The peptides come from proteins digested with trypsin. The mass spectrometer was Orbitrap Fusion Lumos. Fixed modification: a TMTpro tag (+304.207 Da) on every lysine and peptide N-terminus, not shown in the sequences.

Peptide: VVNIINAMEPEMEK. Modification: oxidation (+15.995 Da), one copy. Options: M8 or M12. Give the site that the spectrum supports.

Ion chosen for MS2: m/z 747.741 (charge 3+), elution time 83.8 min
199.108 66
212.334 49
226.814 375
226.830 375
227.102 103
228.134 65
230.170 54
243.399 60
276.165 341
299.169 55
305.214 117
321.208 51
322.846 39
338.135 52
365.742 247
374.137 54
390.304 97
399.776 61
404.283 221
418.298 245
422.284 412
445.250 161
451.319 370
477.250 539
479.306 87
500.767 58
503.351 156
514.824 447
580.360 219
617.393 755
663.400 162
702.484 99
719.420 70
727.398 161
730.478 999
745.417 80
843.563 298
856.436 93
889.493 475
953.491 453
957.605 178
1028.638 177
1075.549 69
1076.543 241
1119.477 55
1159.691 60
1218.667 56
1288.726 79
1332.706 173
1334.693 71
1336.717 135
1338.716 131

Take y5 2+ at 477.250, y3 at 727.398 and y5 at 953.491: this evidence fits M12 and not M8. M12 is the site: VVNIINAMEPEM(ox)EK.

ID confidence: 99%
Fragment matches: 199.108 int. EP-CO, 227.102 int. EP, 228.134 int. NI, 299.169 int. INA, 305.214 cleaved tag, 374.137 int. PEM(ox), 404.283 b1, 445.250 y5-CH4SO 2+, 451.319 y1, 477.250 y5 2+, 503.351 b2, 580.360 y2, 617.393 b3, 663.400 y3-CH4SO, 702.484 a4, 727.398 y3, 730.478 b4, 843.563 b5, 856.436 y4, 889.493 y5-CH4SO, 953.491 y5, 957.605 b6, 1028.638 b7, 1159.691 b8, 1288.726 b9